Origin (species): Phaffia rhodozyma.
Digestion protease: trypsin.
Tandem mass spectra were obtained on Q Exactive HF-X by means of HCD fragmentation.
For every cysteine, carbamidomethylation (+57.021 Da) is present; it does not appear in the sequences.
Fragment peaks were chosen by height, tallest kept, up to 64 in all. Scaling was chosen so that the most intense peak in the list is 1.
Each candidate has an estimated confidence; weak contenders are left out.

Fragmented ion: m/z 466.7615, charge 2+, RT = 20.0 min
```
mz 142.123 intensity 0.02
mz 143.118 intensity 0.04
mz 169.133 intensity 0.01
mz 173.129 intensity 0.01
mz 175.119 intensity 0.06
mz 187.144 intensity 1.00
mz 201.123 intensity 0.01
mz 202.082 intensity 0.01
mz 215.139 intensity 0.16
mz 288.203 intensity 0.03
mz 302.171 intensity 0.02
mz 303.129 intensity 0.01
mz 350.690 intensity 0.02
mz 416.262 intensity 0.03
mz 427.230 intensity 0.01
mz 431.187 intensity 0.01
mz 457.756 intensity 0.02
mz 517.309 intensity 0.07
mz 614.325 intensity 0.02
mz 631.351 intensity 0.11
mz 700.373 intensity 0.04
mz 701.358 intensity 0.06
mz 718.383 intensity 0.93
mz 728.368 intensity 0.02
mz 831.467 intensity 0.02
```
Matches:
#1 TLSNTQIR (confidence 99%)
Chemical formula: C38H69N13O14; Monoisotopic mass: 931.5087 Da; Bonds covered: 7 of 7; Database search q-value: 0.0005; Protein: PolyC-binding proteins alphaCP-1 and related KH domain proteins (A0A0F7SRG1); Residues: 348-355; Protein's organism: Phaffia rhodozyma; Stretches of unproven order: none
Fragment ions:
mz,ion
173.129,int. LS-CO
175.119,y1
187.144,a2
201.123,int. LS
202.082,int. SN
215.139,b2
288.203,y2
302.171,b3
303.129,int. SNT
350.690,y6-H2O(2+)
416.262,y3
431.187,int. SNTQ
457.756,precursor-H2O(2+)
517.309,y4
614.325,y5-NH3
631.351,y5
700.373,y6-H2O
701.358,y6-NH3
718.383,y6
831.467,y7